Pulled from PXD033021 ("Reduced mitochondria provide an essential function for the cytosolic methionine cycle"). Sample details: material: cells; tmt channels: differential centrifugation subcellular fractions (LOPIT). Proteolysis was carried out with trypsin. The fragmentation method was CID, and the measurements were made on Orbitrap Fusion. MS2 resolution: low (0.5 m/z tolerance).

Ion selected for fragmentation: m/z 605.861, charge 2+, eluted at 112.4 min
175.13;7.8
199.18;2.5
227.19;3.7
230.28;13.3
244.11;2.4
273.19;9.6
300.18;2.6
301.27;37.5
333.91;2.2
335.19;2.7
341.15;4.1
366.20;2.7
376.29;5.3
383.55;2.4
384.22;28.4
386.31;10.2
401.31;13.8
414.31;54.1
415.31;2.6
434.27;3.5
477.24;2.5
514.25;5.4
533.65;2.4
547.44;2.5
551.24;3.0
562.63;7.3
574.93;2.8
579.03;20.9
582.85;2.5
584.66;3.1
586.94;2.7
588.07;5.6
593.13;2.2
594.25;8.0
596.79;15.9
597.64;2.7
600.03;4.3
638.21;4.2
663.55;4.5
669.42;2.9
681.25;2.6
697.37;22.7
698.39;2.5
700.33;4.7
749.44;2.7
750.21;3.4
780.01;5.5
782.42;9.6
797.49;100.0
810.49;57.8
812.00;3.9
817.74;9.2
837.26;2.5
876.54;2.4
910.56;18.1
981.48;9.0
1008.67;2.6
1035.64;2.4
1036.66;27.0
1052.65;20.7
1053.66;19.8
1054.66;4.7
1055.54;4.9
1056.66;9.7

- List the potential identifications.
  (+229.16)-ALPWLPER
Probability: 99%
Alternatives: none close

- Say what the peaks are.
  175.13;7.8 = y1
199.18;2.5 = ?
227.19;3.7 = ?
230.28;13.3 = ?
244.11;2.4 = ?
273.19;9.6 = a1
300.18;2.6 = ?
301.27;37.5 = b1
333.91;2.2 = ?
335.19;2.7 = ?
341.15;4.1 = ?
366.20;2.7 = ?
376.29;5.3 = ?
383.55;2.4 = ?
384.22;28.4 = y3-NH3
386.31;10.2 = a2
401.31;13.8 = y3
414.31;54.1 = b2
415.31;2.6 = b2 iso1
434.27;3.5 = ?
477.24;2.5 = ?
514.25;5.4 = y4
533.65;2.4 = ?
547.44;2.5 = ?
551.24;3.0 = ?
562.63;7.3 = ?
574.93;2.8 = ?
579.03;20.9 = ?
582.85;2.5 = ?
584.66;3.1 = ?
586.94;2.7 = ?
588.07;5.6 = ?
593.13;2.2 = ?
594.25;8.0 = ?
596.79;15.9 = parent-H2O++
597.64;2.7 = ?
600.03;4.3 = ?
638.21;4.2 = ?
663.55;4.5 = ?
669.42;2.9 = a4
681.25;2.6 = ?
697.37;22.7 = b4
698.39;2.5 = b4 iso1
700.33;4.7 = y5
749.44;2.7 = ?
750.21;3.4 = ?
780.01;5.5 = ?
782.42;9.6 = ?
797.49;100.0 = y6
810.49;57.8 = b5
812.00;3.9 = ?
817.74;9.2 = ?
837.26;2.5 = ?
876.54;2.4 = ?
910.56;18.1 = y7
981.48;9.0 = ?
1008.67;2.6 = a7
1035.64;2.4 = ?
1036.66;27.0 = b7
1052.65;20.7 = ?
1053.66;19.8 = ?
1054.66;4.7 = ?
1055.54;4.9 = ?
1056.66;9.7 = ?

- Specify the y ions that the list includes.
  y1, y3, y4, y5, y6 and y7.

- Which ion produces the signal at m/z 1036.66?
  The peak at m/z 1036.66 is assigned to b7, which represents the first 7 residues (ALPWLPE), charge 1+.

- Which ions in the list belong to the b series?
  b1, b2, b4, b5 and b7.

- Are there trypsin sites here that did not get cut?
  The peptide contains none.